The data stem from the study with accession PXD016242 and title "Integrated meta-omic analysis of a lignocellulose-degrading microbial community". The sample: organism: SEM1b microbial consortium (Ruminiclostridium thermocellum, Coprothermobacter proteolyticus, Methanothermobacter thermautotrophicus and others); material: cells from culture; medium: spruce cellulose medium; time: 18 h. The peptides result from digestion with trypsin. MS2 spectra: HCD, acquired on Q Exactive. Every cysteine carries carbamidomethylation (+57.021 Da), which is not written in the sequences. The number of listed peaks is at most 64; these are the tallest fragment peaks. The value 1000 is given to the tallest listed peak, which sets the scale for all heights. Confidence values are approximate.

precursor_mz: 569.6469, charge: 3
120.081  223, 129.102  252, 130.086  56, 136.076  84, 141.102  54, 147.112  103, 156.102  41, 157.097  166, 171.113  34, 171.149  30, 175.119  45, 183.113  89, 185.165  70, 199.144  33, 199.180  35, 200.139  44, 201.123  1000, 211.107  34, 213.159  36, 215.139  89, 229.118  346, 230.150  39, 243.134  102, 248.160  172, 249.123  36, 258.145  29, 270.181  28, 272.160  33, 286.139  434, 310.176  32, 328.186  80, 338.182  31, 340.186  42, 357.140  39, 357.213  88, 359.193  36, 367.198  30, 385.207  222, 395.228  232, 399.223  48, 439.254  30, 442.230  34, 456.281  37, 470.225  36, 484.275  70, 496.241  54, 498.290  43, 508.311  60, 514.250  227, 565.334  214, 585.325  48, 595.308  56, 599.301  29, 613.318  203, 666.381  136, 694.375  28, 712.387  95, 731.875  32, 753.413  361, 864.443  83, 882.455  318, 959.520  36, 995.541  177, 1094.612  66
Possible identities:
- DLGVEVVIESTGLFTK - 0.99
Mods: none; Elemental formula: C77H127N17O26; Calculated mass: 1705.9138 Da; Precursor mass error: +3.0 ppm; Bond coverage: 14 of 15; Organism: Coprothermobacter proteolyticus; Precursor neutral mass: 1705.919 Da
Ion assignments: 147.11 y1 | 248.16 y2 | 395.23 y3 | 508.31 y4 | 565.33 y5 | 666.38 y6 | 753.41 y7 | 882.46 y8 | 995.54 y9 | 1094.61 y10 | 229.12 b2 | 286.14 b3 | 385.21 b4 | 514.25 b5 | 613.32 b6 | 712.39 b7 | 129.10 y1-H2O | 130.09 y1-NH3 | 230.15 y2-H2O | 864.44 y8-H2O | 211.11 b2-H2O | 367.20 b4-H2O | 496.24 b5-H2O | 595.31 b6-H2O | 694.38 b7-H2O | 201.12 a2 | 258.15 a3 | 357.21 a4 | 585.33 a6 | 157.10 GV internal | 171.11 LG internal | 171.15 VV-CO internal | 185.17 VI-CO internal | 199.14 VV internal | 213.16 VI internal | 215.14 IE-CO internal | 243.13 IE internal | 249.12 FT internal | 270.18 LGV internal | 272.16 TGL internal | 310.18 VEV-H2O internal | 328.19 VEV internal | 359.19 STGL internal | 399.22 LGVE internal | 120.08 immonium F